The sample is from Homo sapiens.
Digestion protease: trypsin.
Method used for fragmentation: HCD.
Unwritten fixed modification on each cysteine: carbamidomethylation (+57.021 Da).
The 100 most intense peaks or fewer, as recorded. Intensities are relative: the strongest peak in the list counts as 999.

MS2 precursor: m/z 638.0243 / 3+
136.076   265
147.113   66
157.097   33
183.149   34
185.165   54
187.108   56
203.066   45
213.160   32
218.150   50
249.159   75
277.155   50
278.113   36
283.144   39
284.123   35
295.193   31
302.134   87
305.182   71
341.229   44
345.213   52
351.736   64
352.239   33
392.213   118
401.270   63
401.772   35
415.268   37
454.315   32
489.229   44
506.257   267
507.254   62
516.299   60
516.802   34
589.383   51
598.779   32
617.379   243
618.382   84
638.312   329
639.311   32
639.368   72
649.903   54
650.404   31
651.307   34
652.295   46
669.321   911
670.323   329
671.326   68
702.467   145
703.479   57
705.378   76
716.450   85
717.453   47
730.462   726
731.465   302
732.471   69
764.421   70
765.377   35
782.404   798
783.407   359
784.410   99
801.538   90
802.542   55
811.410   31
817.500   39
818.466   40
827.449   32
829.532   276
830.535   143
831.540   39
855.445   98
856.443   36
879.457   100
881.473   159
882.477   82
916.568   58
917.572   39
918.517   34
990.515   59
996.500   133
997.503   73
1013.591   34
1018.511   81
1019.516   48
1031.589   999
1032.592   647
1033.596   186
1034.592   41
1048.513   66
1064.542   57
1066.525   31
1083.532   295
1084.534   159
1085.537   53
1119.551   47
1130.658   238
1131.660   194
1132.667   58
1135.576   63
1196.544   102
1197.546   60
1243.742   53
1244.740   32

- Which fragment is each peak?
  m/z 136.076: immonium Y
m/z 147.113: y1
m/z 185.165: int. LV-CO
m/z 187.108: int. VS
m/z 203.066: int. SD
m/z 213.160: int. LV
m/z 218.150: y2
m/z 249.159: int. LY-CO
m/z 277.155: int. LY
m/z 278.113: int. YN
m/z 284.123: int. VSD-H2O
m/z 302.134: int. VSD
m/z 305.182: y3
m/z 341.229: b3
m/z 392.213: y4
m/z 415.268: b7^2
m/z 454.315: b4
m/z 489.229: y5-NH3
m/z 506.257: y5
m/z 516.299: b9^2
m/z 516.802: b9^2+i
m/z 589.383: a5
m/z 617.379: b5
m/z 618.382: b5+i
m/z 651.307: y6-H2O
m/z 652.295: y6-NH3
m/z 669.321: y6
m/z 670.323: y6+i
m/z 671.326: y6+2i
m/z 702.467: a6
m/z 730.462: b6
m/z 731.465: b6+i
m/z 732.471: b6+2i
m/z 765.377: y7-NH3
m/z 782.404: y7
m/z 783.407: y7+i
m/z 784.410: y7+2i
m/z 801.538: a7
m/z 802.542: a7+i
m/z 829.532: b7
m/z 830.535: b7+i
m/z 831.540: b7+2i
m/z 881.473: y8
m/z 882.477: y8+i
m/z 916.568: b8
m/z 917.572: b8+i
m/z 996.500: y9
m/z 997.503: y9+i
m/z 1031.589: b9
m/z 1032.592: b9+i
m/z 1033.596: b9+2i
m/z 1034.592: b9+3i
m/z 1083.532: y10
m/z 1084.534: y10+i
m/z 1085.537: y10+2i
m/z 1130.658: b10
m/z 1131.660: b10+i
m/z 1132.667: b10+2i
m/z 1243.742: b11
m/z 1244.740: b11+i

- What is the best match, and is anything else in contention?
  IARLYLVSDVLYNSSAK
Estimated probability: 0.99